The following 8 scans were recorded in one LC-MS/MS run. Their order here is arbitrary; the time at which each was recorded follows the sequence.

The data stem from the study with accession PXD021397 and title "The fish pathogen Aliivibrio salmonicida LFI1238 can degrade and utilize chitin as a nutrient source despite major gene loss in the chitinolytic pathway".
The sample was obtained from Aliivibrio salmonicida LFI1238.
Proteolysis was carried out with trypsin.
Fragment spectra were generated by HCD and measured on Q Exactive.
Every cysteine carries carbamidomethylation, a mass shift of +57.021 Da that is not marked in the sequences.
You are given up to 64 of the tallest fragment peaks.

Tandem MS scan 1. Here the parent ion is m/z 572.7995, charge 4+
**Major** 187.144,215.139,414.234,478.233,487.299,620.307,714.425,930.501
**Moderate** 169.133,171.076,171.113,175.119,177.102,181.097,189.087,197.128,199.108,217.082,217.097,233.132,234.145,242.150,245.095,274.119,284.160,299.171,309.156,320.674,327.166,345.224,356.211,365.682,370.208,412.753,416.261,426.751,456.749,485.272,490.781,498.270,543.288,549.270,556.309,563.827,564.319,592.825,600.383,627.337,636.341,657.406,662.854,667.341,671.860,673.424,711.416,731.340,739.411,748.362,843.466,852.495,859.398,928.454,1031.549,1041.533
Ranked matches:
1. KREEPVLQGFSAPTQAAPM(ox)SK	99%
Peak identities:
- y4, 478.23
- y6, 620.31
- y4-CH4SO, 414.23
- b12++, 671.86
- y5, 549.27
- b12-H2O++, 662.85
- b6, 739.41
- b11-H2O++, 627.34
- b6++, 370.21
- y6-CH4SO, 556.31
- b7, 852.50
- a6, 711.42
- y7-NH3, 731.34
- y2, 234.15
- y5-CH4SO, 485.27
- int(PTQ-H2O), 309.16
- b11++, 636.34
- b4, 543.29
- y9-H2O, 928.45
- b8++, 490.78
- b7++, 426.75
- y7-H2O++, 365.68
- int(PTQ), 327.17
- b10++, 592.83
- b5++, 320.67
- y7, 748.36
- int(LQG), 299.17
Elution time: 21.1 minutes

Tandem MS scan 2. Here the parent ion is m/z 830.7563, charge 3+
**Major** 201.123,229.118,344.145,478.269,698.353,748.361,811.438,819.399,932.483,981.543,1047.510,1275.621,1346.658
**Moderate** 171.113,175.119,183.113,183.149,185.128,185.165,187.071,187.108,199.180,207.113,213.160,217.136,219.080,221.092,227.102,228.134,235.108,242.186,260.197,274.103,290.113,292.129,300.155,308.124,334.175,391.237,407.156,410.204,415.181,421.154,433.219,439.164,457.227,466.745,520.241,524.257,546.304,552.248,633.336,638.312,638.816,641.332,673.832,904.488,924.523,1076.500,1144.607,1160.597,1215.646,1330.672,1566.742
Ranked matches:
1. RFELSDAIDLDAYGLIGYSMLK	99%
Peak identities:
- b9, 1047.51
- b7, 819.40
- y6, 698.35
- b6, 748.36
- y9, 981.54
- b8, 932.48
- int(ID), 229.12
- y7, 811.44
- int(DLD), 344.15
- int(LS), 201.12
- b12, 1346.66
- y4, 478.27
- b11, 1275.62
- y10, 1144.61
- y2, 260.20
- y3, 391.24
- b9++, 524.26
- y5, 641.33
- int(DAI), 300.16
- int(GYS), 308.12
- b3, 433.22
- b14, 1566.74
- y8, 924.52
- b4, 546.30
- y12, 1330.67
- a8, 904.49
- int(YG), 221.09
- b5, 633.34
- b7++, 410.20
- y11, 1215.65
- b11++ M+1, 638.82
- int(AY), 235.11
- b11++, 638.31
- int(AI), 185.13
- int(AY-CO), 207.11
- int(SM), 219.08
- int(GYS-H2O), 290.11
- int(YGL), 334.18
- b10, 1160.60
- int(DAID), 415.18
- b8++, 466.75
- int(AYG), 292.13
- int(GL), 171.11
- b12++, 673.83
- int(SDA), 274.10
- int(DA), 187.07
- y2-H2O, 242.19
- int(LS-H2O), 183.11
- int(IDLD), 457.23
- int(DAYG), 407.16
- int(GYSM), 439.16
Elution time: 64.0 minutes

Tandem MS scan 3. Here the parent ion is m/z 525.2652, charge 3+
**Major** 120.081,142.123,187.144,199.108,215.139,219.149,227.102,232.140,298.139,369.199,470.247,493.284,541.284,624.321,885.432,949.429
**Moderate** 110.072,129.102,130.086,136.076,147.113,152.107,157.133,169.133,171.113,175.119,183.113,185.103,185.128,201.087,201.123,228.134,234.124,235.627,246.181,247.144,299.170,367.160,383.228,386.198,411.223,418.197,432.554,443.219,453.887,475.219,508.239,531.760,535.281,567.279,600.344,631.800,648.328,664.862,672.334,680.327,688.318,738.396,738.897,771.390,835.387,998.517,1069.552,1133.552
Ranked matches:
1. ITPEAINFM(ox)ATHGR	99%
Peak identities:
- a2, 187.14
- int(PEA), 298.14
- int(PE), 227.10
- Imm-F, 120.08
- int(TP), 199.11
- y5, 541.28
- b2, 215.14
- y8-CH4SO, 885.43
- y4, 470.25
- y3, 369.20
- y2, 232.14
- y6-CH4SO, 624.32
- y8, 949.43
- y12+++, 453.89
- y7-CH4SO, 771.39
- int(AI-CO), 157.13
- y6, 688.32
- y10++, 567.28
- y1, 175.12
- y8++, 475.22
- y7, 835.39
- int(PEAINF), 672.33
- int(PEAI), 411.22
- Imm-H, 110.07
- int(EA), 201.09
- y9-CH4SO, 998.52
- int(AI), 185.13
- y10-CH4SO, 1069.55
- y10-CH4SO++, 535.28
- y12-CH4SO++, 648.33
- y12++, 680.33
- y7++, 418.20
- y9++, 531.76
- y11++, 631.80
- int(AIN), 299.17
- y10, 1133.55
- int(IN), 228.13
- y8-CH4SO++, 443.22
- y3++, 185.10
- y7-CH4SO++, 386.20
- int(TP-CO), 171.11
- y4++, 235.63
Elution time: 22.6 minutes

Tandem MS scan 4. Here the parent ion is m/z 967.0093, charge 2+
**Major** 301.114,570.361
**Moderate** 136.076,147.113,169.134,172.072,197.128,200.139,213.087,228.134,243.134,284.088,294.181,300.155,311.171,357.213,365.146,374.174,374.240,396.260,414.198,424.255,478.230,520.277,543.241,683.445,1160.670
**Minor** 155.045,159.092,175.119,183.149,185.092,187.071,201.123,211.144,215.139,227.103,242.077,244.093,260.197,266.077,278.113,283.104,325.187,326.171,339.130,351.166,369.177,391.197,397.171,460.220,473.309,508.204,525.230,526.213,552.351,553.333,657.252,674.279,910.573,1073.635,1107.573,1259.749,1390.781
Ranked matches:
1. NGELEMVSYNLIPVNLK	99%
Peak identities:
- y5, 570.36
- b3, 301.11
- int(PVN), 311.17
- b2, 172.07
- y3, 374.24
- int(IPVN), 424.26
- int(EL), 243.13
- y10, 1160.67
- int(PV), 197.13
- Imm-Y, 136.08
- b3-NH3, 284.09
- y6, 683.45
- y3-NH3, 357.21
- y1, 147.11
- int(SYNL), 478.23
- b4, 414.20
- int(NL-CO), 200.14
- b5, 543.24
- int(LEM), 374.17
- int(PV-CO), 169.13
- int(NL), 228.13
- int(GEL), 300.16
- int(SYN), 365.15
- b5-NH3, 526.21
- y5-NH3, 553.33
- int(EL-CO), 215.14
- y2, 260.20
- y8, 910.57
- int(GE), 187.07
- b3-H2O, 283.10
- int(YN), 278.11
- y9, 1073.64
- b2-NH3, 155.05
- b6-NH3, 657.25
- y12, 1390.78
- b4-NH3, 397.17
- b6, 674.28
- int(IP), 211.14
- int(YNL), 391.20
- b5-H2O, 525.23
- int(IP-CO), 183.15
- y4, 473.31
Elution time: 54.7 minutes

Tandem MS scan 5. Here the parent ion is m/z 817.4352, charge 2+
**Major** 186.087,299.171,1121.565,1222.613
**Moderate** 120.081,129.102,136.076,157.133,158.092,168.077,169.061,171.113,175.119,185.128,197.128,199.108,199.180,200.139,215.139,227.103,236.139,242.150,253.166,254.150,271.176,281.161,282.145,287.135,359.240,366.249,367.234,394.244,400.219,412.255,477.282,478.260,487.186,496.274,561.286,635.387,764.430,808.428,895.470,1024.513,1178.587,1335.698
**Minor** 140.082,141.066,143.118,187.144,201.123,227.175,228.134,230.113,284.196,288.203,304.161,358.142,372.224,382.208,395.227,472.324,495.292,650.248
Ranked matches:
1. QGIITPEMEYIAIR	99%
Peak identities:
- y9, 1121.57
- b3, 299.17
- b2, 186.09
- y10, 1222.61
- b2-H2O, 168.08
- b3-NH3, 282.15
- y11, 1335.70
- b3-H2O, 281.16
- y1, 175.12
- y7, 895.47
- int(IT), 215.14
- y5, 635.39
- a3, 271.18
- Imm-Y, 136.08
- b4-H2O, 394.24
- int(PE), 227.10
- int(IT-H2O), 197.13
- a2, 158.09
- b5-NH3, 496.27
- y3, 359.24
- y9++, 561.29
- p-H2O++, 808.43
- b2-NH3, 169.06
- int(GI), 171.11
- int(TP), 199.11
- y8, 1024.51
- y6, 764.43
- int(II-CO), 199.18
- int(IA-CO), 157.13
- int(PEME), 487.19
- int(IA), 185.13
- b4, 412.26
- int(PEMEY), 650.25
- int(GI-CO), 143.12
- b4-NH3, 395.23
- int(PEM), 358.14
- int(IT-CO), 187.14
- int(II), 227.18
- b5-H2O, 495.29
- y4, 472.32
- int(GII), 284.20
- y2, 288.20
Elution time: 45.8 minutes

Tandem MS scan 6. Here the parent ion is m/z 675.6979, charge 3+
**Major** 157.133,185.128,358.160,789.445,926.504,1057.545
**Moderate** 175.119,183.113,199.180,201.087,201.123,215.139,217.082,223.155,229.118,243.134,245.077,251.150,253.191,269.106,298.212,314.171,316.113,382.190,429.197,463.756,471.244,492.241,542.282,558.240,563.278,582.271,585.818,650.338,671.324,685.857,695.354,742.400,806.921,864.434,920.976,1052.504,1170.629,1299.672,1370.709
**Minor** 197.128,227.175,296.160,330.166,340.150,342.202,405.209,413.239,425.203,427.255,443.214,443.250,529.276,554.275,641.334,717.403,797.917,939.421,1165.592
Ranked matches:
1. ALLDEIAELMHILASTER	99%
Peak identities:
- a2, 157.13
- b2, 185.13
- y8, 926.50
- y7, 789.45
- int(LDE), 358.16
- y9, 1057.55
- int(DE), 245.08
- y5, 563.28
- int(LD), 229.12
- y12++, 685.86
- y10, 1170.63
- y12, 1370.71
- int(EIA), 314.17
- y15++, 864.43
- int(DEIA), 429.20
- y1, 175.12
- y8++, 463.76
- int(AE), 201.09
- y4, 492.24
- y11, 1299.67
- y16++, 920.98
- y13++, 742.40
- int(LD-CO), 201.12
- int(LL-CO), 199.18
- int(LMH), 382.19
- y14++, 806.92
- int(EI-CO), 215.14
- int(MH), 269.11
- y10++, 585.82
- b3, 298.21
- int(EI), 243.13
- int(HI-CO), 223.16
- int(DE-CO), 217.08
- y11++, 650.34
- int(HI), 251.15
- int(LLDE), 471.24
- b5, 542.28
- y9++, 529.28
- int(LDE-H2O), 340.15
- y3, 405.21
- b4, 413.24
- int(LL), 227.18
- y14-H2O++, 797.92
- y11-H2O++, 641.33
- int(LLD), 342.20
- int(EIA-H2O), 296.16
- int(IAEL), 427.26
- int(EIAE), 443.21
Elution time: 77.6 minutes

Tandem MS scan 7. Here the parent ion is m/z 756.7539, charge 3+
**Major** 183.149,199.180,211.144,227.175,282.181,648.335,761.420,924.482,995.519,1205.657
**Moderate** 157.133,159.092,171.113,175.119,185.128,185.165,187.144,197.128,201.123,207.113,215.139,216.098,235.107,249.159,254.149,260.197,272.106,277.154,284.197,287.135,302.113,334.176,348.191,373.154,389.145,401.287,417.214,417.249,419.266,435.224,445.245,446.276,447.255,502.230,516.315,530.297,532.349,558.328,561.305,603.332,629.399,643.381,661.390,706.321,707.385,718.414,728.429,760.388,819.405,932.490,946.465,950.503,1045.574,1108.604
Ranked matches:
1. LLYGLTGMTIPIAYLSDWLK	99%
Peak identities:
- int(IP-CO), 183.15
- y8, 995.52
- y10, 1205.66
- int(IP), 211.14
- a2, 199.18
- y5, 648.34
- int(PIA), 282.18
- y7, 924.48
- b2, 227.18
- y6, 761.42
- b9-H2O, 932.49
- y3, 446.28
- Imm-W, 159.09
- int(SDW), 389.15
- int(PIAY), 445.25
- y2, 260.20
- y9, 1108.60
- y4, 561.31
- int(LYG), 334.18
- int(LY-CO), 249.16
- y10++, 603.33
- b4, 447.26
- int(AY), 235.11
- int(LSDW), 502.23
- b9, 950.50
- int(LY), 277.15
- b10-H2O, 1045.57
- int(GL), 171.11
- b6-H2O, 643.38
- int(AY-CO), 207.11
- int(IA), 185.13
- int(LT), 215.14
- int(LS), 201.12
- int(IAY), 348.19
- int(DW), 302.11
- int(YGLT), 435.22
- int(LT-H2O), 197.13
- a4, 419.27
- b6, 661.39
- int(PIAYL), 558.33
- int(LT-CO), 187.14
- b7, 718.41
- int(IA-CO), 157.13
Elution time: 77.5 minutes

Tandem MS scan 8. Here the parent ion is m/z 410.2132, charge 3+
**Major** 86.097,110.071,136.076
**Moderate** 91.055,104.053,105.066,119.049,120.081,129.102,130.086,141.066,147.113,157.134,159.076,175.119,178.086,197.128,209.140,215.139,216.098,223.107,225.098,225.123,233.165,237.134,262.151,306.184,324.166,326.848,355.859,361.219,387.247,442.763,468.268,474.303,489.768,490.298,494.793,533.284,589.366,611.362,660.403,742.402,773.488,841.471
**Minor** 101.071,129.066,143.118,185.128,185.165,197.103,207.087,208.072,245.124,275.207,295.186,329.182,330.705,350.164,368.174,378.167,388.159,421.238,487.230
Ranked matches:
1. YSHVMHLVSR	99%
Peak identities:
- Imm-Y, 136.08
- Imm-L/I, 86.10
- Imm-H, 110.07
- y3, 361.22
- int(SH), 225.10
- y4, 474.30
- y6, 742.40
- y8+++, 326.85
- y2, 262.15
- int(HV-CO), 209.14
- y5++, 306.18
- a2, 223.11
- int(SHV), 324.17
- y5, 611.36
- y1, 175.12
- y7, 841.47
- y8++, 489.77
- int(HV), 237.13
- y9+++, 355.86
- y9++, 533.28
- Imm-M, 104.05
- y2-NH3, 245.12
- int(SH-CO), 197.10
- int(SH-H2O), 207.09
- b6++, 378.17
- b3, 388.16
- b4, 487.23
- int(HVM), 368.17
- y7++, 421.24
Looks chimeric with: ELSQLAVSQKK [z=3] - y1 147.11, y2 275.21, y4 490.30, y5 589.37, y6 660.40, y7 773.49
Elution time: 15.3 minutes